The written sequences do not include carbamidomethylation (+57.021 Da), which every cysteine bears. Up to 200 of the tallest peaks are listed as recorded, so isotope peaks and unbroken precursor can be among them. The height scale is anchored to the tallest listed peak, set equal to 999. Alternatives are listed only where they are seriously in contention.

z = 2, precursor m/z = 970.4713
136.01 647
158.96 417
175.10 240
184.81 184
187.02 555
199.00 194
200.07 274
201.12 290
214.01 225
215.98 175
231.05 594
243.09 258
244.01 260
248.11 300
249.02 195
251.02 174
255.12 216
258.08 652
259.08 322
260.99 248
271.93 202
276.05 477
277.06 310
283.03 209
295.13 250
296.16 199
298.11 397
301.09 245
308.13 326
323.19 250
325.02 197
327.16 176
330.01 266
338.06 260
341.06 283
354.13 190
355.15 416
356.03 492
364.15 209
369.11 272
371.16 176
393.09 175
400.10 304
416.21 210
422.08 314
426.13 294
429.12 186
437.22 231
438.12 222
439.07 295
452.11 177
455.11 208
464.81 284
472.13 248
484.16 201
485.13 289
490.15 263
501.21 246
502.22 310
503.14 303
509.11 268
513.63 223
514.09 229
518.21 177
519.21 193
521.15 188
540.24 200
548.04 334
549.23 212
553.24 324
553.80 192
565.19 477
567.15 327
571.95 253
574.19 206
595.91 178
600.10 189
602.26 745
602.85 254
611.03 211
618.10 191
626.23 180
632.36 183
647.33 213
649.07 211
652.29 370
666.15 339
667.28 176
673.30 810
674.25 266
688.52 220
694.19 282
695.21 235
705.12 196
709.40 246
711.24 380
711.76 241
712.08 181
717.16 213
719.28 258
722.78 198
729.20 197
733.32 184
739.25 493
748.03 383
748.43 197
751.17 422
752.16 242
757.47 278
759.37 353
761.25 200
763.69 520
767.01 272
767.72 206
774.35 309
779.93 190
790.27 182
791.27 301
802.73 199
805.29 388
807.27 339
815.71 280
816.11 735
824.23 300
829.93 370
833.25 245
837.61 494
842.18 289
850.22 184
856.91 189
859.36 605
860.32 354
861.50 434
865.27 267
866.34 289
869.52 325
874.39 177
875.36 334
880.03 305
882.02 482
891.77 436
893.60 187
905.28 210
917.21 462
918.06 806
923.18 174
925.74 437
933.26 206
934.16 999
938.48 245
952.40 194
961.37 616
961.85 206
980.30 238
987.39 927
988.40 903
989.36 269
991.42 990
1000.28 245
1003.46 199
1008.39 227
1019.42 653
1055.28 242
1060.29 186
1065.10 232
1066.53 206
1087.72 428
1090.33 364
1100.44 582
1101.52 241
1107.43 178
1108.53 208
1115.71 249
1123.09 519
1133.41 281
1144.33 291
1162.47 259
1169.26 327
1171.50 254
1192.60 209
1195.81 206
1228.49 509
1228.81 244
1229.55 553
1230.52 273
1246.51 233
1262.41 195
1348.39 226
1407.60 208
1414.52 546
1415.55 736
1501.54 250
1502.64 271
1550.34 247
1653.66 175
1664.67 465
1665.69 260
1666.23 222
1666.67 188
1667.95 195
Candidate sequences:
1. QFYSGEGAIQWAGEAVAR - 99%
Modifications: none
Share of listed intensity explained: 20%
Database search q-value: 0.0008
Taxon: Trichodesmium erythraeum
Neutral mass: 1938.928 Da
Residues the ladder does not order: Q1-F2, G5-E6, G13-E14, A15-A17
Ion assignments: 136.01 immonium Y, 158.96 immonium W, 175.10 y1, 248.11 a2, 258.08 b2-H2O, 276.05 b2, 327.16 y3-H2O, 416.21 y4, 422.08 b3-NH3, 439.07 b3, 509.11 b4-NH3, 565.19 b5-H2O, 602.26 y6, 673.30 y7, 674.25 y7 M+1, 694.19 b6-H2O, 751.17 b7-H2O or y15^2+, 859.36 y8, 860.32 y8 M+1, 961.37 precursor-H2O^2+, 987.39 y9, 1100.44 y10, 1101.52 y10 M+1, 1171.50 y11, 1228.49 y12, 1414.52 y14, 1664.67 y16, 1665.69 y16 M+1

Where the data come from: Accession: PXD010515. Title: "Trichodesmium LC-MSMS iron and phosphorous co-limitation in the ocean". The biological source of the sample is Trichodesmium erythraeum IMS101. Conditions of this sample: strain: IMS101. The digest was prepared with trypsin. Source instrument: Orbitrap Fusion. Fragment tolerance: 0.5 m/z.